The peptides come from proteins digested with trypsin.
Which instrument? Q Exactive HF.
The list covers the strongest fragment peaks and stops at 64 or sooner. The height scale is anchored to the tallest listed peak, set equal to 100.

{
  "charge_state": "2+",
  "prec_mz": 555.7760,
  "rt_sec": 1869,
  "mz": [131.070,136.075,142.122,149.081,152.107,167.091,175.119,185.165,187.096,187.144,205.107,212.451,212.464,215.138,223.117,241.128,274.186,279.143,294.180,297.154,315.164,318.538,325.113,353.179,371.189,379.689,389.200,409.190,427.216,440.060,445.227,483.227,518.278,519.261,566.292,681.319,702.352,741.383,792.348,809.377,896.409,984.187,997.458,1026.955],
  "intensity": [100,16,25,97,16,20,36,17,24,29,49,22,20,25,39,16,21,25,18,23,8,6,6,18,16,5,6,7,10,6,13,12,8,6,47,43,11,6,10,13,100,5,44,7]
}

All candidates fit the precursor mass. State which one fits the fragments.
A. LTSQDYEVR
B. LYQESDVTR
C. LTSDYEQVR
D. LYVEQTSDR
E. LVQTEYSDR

The answer is LTSQDYEVR, option A. Ion types: b and y; matched: 8 for A, 2 for B, 6 for C, 2 for D and 2 for E.

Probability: 0.99
Peak assignments:
175.119 → y1 +R
274.186 → y2 +V
566.292 → y4 +YE
681.319 → y5 +D
809.377 → y6 +Q
896.409 → y7 +S
997.458 → y8 +T
215.138 → b2 +LT
792.348 → y6-17
187.144 → a2
136.075 → Imm-Y